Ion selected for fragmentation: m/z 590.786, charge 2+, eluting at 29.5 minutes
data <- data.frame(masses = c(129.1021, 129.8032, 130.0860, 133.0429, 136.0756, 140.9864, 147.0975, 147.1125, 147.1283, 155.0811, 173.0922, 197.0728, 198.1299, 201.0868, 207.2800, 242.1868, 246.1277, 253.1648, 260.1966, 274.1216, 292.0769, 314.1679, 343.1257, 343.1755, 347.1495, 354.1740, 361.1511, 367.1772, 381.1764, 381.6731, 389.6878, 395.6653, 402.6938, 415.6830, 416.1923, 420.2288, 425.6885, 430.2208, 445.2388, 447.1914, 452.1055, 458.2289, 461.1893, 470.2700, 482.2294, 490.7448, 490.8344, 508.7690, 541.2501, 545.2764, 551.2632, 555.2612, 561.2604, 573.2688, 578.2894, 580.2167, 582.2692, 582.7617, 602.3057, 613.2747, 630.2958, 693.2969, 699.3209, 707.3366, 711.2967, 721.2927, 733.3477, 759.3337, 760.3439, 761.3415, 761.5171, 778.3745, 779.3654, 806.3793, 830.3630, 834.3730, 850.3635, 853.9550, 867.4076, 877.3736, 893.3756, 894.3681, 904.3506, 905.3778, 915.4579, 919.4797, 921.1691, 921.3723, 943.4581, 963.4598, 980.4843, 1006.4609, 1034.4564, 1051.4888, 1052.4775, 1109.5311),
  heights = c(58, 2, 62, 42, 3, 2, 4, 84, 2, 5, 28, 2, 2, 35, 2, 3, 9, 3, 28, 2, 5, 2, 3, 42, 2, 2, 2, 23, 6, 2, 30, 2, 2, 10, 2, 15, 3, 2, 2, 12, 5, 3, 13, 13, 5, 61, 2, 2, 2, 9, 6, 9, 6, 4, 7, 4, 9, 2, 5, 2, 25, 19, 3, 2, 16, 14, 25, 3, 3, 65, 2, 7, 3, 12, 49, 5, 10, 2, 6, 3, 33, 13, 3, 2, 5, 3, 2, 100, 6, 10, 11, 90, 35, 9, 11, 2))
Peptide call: AELRC[+57.0215]MC[+57.0215]IK
Match confidence: 99%
Next best: n/a
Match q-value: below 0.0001
Protein match: Platelet basic protein (PPBP, P02775)
Species: Homo sapiens
Termini: one end was not made by the enzyme
Fragment ions: y1 147.1125, y2 260.1966, y3 420.2288, y4 551.2632, y5 711.2967, y6 867.4076, y7 980.4843, y7^2+ 490.7448, y8 1109.5311, y8^2+ 555.2612, b2 201.0868, b3 314.1679, b4 470.2700, b5 630.2958, b6 761.3415, b6^2+ 381.1764, b7 921.3723, b7^2+ 461.1893, b8 1034.4564, y1-H2O 129.1021, y1-NH3 130.0860, y2-H2O 242.1868, y6-NH3 850.3635, y6-NH3^2+ 425.6885, y7-NH3 963.4598, y7-NH3^2+ 482.2294, b5-NH3 613.2747, b7-NH3 904.3506, a2 173.0922, a5 602.3057, a6 733.3477, a7 893.3756, a8 1006.4609, precursor-NH3^2+ 582.2692, int. C[+57.0215]I-CO 246.1277, int. C[+57.0215]I 274.1216, int. C[+57.0215]M 292.0769, int. LRC[+57.0215] 430.2208, int. C[+57.0215]MC[+57.0215] 452.1055, int. LRC[+57.0215]M 561.2604, imm. C(cam) 133.0429

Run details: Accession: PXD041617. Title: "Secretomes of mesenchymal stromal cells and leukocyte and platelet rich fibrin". The sample was sourced from Homo sapiens. The study compares the secreted proteome of human bone marrow mesenchymal stromal cells with that of leukocyte- and platelet-rich fibrin, an established growth-factor therapy, in the context of wound healing and regeneration. Conditioned media from three donors per group were analysed by label-free quantitative proteomics, with an additional pooled sample per group. Enzymatic digestion was performed using trypsin. Mass spectrometer LTQ Orbitrap Elite, fragmentation HCD.